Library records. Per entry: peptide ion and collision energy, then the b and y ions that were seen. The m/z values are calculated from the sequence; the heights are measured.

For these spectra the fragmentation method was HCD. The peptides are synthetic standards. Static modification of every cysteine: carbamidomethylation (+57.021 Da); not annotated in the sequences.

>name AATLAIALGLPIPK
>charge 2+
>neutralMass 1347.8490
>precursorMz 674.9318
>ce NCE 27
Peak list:
143.081 , 3 (b(2))
147.113 , 5 (y(1))
244.129 , 25 (b(3))
244.166 , 100 (y(2))
357.213 , 22 (b(4))
357.250 , 3 (y(3))
369.250 , 4 (y(7)++)
428.250 , 48 (b(5))
454.302 , 49 (y(4))
541.334 , 29 (b(6))
567.386 , 28 (y(5))
612.372 , 32 (b(7))
624.408 , 94 (y(6))
725.456 , 12 (b(8))
737.492 , 52 (y(7))
782.477 , 24 (b(9))
808.529 , 99 (y(8))
895.561 , 13 (b(10))
921.613 , 78 (y(9))
992.650 , 59 (y(10))
1105.734 , 10 (y(11))
1206.782 , 3 (y(12))
$$$$

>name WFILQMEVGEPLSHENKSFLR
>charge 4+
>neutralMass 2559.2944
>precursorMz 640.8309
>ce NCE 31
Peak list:
175.119 , 7 (y(1))
288.203 , 3 (y(2))
334.155 , 21 (b(2))
443.242 , 19 (y(11)+++)
447.239 , 18 (b(3))
447.246 , 18 (y(7)++)
515.775 , 6 (y(8)++)
522.303 , 5 (y(4))
538.286 , 4 (y(14)+++)
559.291 , 14 (y(9)++)
560.323 , 9 (b(4))
615.833 , 6 (y(10)++)
664.359 , 100 (y(11)++)
688.382 , 19 (b(5))
728.881 , 8 (y(12)++)
757.392 , 91 (y(13)++)
764.441 , 5 (y(6))
806.926 , 48 (y(14)++)
819.422 , 9 (b(6))
871.447 , 18 (y(15)++)
893.484 , 15 (y(7))
936.967 , 16 (y(16)++)
948.465 , 11 (b(7))
1000.997 , 5 (y(17)++)
1030.543 , 6 (y(8))
1117.575 , 8 (y(9))
1327.712 , 3 (y(11))
$$$$

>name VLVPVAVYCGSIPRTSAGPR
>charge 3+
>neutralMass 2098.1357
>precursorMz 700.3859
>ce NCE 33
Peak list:
175.119 , 2 (y(1))
213.160 , 100 (b(2))
272.172 , 1 (y(2))
312.228 , 7 (b(3))
329.193 , 1 (y(3))
372.709 , 1 (y(7)++)
400.230 , 1 (y(4))
409.281 , 1 (b(4))
421.236 , 2 (y(8)++)
477.778 , 1 (y(9)++)
487.262 , 1 (y(5))
508.349 , 1 (b(5))
521.294 , 1 (y(10)++)
549.804 , 4 (y(11)++)
579.386 , 1 (b(6))
588.310 , 1 (y(6))
629.820 , 9 (y(12)++)
711.351 , 26 (y(13)++)
760.886 , 18 (y(14)++)
796.404 , 56 (y(15)++)
841.464 , 1 (y(8))
845.938 , 15 (y(16)++)
894.465 , 81 (y(17)++)
943.999 , 7 (y(18)++)
1000.541 , 1 (y(19)++)
1001.549 , 1 (b(9))
1098.601 , 1 (y(11))
1258.632 , 1 (y(12))
1421.695 , 1 (y(13))
$$$$

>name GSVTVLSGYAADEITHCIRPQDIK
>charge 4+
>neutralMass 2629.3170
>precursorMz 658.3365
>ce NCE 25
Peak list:
145.061 , 4 (b(2))
147.113 , 6 (y(1))
244.129 , 7 (b(3))
260.197 , 43 (y(2))
345.177 , 20 (b(4))
444.245 , 10 (b(5))
557.329 , 4 (b(6))
565.954 , 3 (y(14)+++)
589.633 , 3 (y(15)+++)
600.335 , 2 (y(5))
634.332 , 6 (y(10)++)
643.988 , 4 (y(16)+++)
662.995 , 29 (y(17)+++)
690.874 , 5 (y(11)++)
692.006 , 52 (y(18)+++)
729.700 , 100 (y(19)+++)
755.396 , 7 (y(12)++)
762.723 , 34 (y(20)+++)
796.406 , 39 (y(21)+++)
801.394 , 5 (b(16)++)
812.909 , 11 (y(13)++)
829.428 , 7 (y(22)+++)
848.428 , 19 (y(14)++)
858.439 , 6 (y(23)+++)
883.946 , 24 (y(15)++)
965.478 , 14 (y(16)++)
993.989 , 16 (y(17)++)
1037.505 , 33 (y(18)++)
1094.047 , 23 (y(19)++)
$$$$

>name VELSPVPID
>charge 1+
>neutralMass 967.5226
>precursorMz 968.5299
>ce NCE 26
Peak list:
229.118 , 8 (b(2))
247.129 , 1 (y(2))
342.202 , 9 (b(3))
344.182 , 100 (y(3))
429.234 , 26 (b(4))
443.250 , 2 (y(4))
526.287 , 27 (b(5))
540.303 , 44 (y(5))
625.356 , 58 (b(6))
627.335 , 10 (y(6))
722.408 , 4 (b(7))
740.419 , 4 (y(7))
835.492 , 8 (b(8))
869.461 , 1 (y(8))
$$$$

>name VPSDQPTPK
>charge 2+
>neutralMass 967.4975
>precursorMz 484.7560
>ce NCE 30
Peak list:
147.113 , 5 (y(1))
197.128 , 5 (b(2))
244.166 , 8 (y(2))
435.222 , 100 (y(8)++)
442.266 , 3 (y(4))
570.325 , 2 (y(5))
685.352 , 6 (y(6))
725.346 , 2 (b(7))
772.384 , 26 (y(7))
869.436 , 18 (y(8))
$$$$

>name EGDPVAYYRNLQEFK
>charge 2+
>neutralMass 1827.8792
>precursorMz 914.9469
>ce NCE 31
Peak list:
147.113 , 18 (y(1))
187.071 , 1 (b(2))
294.181 , 41 (y(2))
302.098 , 10 (b(3))
399.151 , 6 (b(4))
423.224 , 10 (y(3))
498.219 , 9 (b(5))
526.246 , 1 (b(9)++)
549.291 , 1 (y(8)++)
569.257 , 11 (b(6))
630.822 , 2 (y(9)++)
639.809 , 1 (b(11)++)
664.366 , 3 (y(5))
666.341 , 9 (y(10)++)
715.875 , 1 (y(11)++)
732.320 , 6 (b(7))
764.401 , 100 (y(12)++)
768.360 , 3 (b(13)++)
778.409 , 3 (y(6))
821.915 , 4 (y(13)++)
850.426 , 5 (y(14)++)
895.383 , 1 (b(8))
934.510 , 7 (y(7))
1051.484 , 2 (b(9))
1097.574 , 13 (y(8))
1165.527 , 3 (b(10))
1260.637 , 16 (y(9))
1278.611 , 6 (b(11))
1331.674 , 21 (y(10))
1406.670 , 6 (b(12))
1430.743 , 4 (y(11))
1527.795 , 3 (y(12))
1535.713 , 7 (b(13))
1682.781 , 1 (b(14))
$$$$

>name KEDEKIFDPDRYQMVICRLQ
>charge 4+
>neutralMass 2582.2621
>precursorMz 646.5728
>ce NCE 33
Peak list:
147.076 , 45 (y(1))
258.145 , 8 (b(2))
260.160 , 7 (y(2))
345.192 , 3 (y(5)++)
372.200 , 3 (b(6)++)
373.172 , 14 (b(3))
416.262 , 5 (y(3))
502.214 , 11 (b(4))
503.248 , 6 (b(8)++)
512.916 , 1 (b(12)+++)
555.602 , 4 (b(13)+++)
576.292 , 31 (y(4))
614.299 , 2 (y(14)+++)
630.309 , 22 (b(5))
683.858 , 15 (y(10)++)
689.376 , 35 (y(5))
741.371 , 4 (y(11)++)
743.393 , 5 (b(6))
768.870 , 3 (b(12)++)
788.445 , 12 (y(6))
789.898 , 100 (y(12)++)
832.899 , 5 (b(13)++)
847.411 , 10 (y(13)++)
898.420 , 2 (b(14)++)
919.485 , 4 (y(7))
920.945 , 14 (y(14)++)
977.487 , 6 (y(15)++)
1005.489 , 3 (b(8))
1047.544 , 2 (y(8))
1210.607 , 2 (y(9))
$$$$

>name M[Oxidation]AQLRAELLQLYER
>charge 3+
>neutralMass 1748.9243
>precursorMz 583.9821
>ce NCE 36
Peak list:
175.119 , 50 (y(1))
219.080 , 9 (b(2))
304.162 , 15 (y(2))
308.665 , 5 (b(5)++)
344.184 , 6 (b(6)++)
347.138 , 9 (b(3))
408.705 , 21 (b(7)++)
465.247 , 7 (b(8)++)
467.225 , 59 (y(3))
580.309 , 92 (y(4))
616.324 , 2 (b(5))
645.862 , 14 (y(10)++)
687.361 , 2 (b(6))
702.404 , 35 (y(11)++)
708.367 , 100 (y(5))
766.433 , 49 (y(12)++)
788.414 , 5 (b(13)++)
801.952 , 44 (y(13)++)
816.403 , 58 (b(7))
821.452 , 38 (y(6))
929.487 , 47 (b(8))
934.536 , 18 (y(7))
1042.571 , 11 (b(9))
1063.578 , 5 (y(8))
1134.615 , 8 (y(9))
1170.630 , 2 (b(10))
$$$$

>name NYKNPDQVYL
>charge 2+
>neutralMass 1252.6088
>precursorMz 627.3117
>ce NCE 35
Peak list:
132.102 , 14 (y(1))
278.114 , 22 (b(2))
295.165 , 100 (y(2))
366.669 , 15 (b(6)++)
406.208 , 15 (b(3))
430.698 , 13 (b(7)++)
480.233 , 4 (b(8)++)
520.251 , 47 (b(4))
617.304 , 3 (b(5))
637.319 , 4 (y(5))
732.331 , 32 (b(6))
734.372 , 5 (y(6))
848.415 , 2 (y(7))
860.390 , 56 (b(7))
959.458 , 34 (b(8))
976.510 , 7 (y(8))
$$$$

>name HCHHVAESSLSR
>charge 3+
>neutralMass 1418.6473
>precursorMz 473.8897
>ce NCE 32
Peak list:
175.119 , 10 (y(1))
286.611 , 81 (b(4)++)
298.097 , 21 (b(2))
336.145 , 33 (b(5)++)
371.664 , 14 (b(6)++)
435.156 , 30 (b(3))
436.185 , 10 (b(7)++)
462.267 , 8 (y(4))
493.257 , 7 (y(9)++)
549.299 , 31 (y(5))
561.786 , 4 (y(10)++)
572.215 , 36 (b(4))
641.802 , 8 (y(11)++)
678.342 , 33 (y(6))
749.379 , 100 (y(7))
848.447 , 21 (y(8))
985.506 , 7 (y(9))
$$$$

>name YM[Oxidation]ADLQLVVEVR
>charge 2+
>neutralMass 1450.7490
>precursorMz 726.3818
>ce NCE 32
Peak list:
175.119 , 21 (y(1))
274.187 , 22 (y(2))
311.106 , 41 (b(2))
382.143 , 6 (b(3))
403.230 , 11 (y(3))
497.170 , 20 (b(4))
502.298 , 29 (y(4))
601.367 , 30 (y(5))
714.451 , 32 (y(6))
842.509 , 52 (y(7))
955.594 , 35 (y(8))
1070.620 , 41 (y(9))
1141.658 , 100 (y(10))
$$$$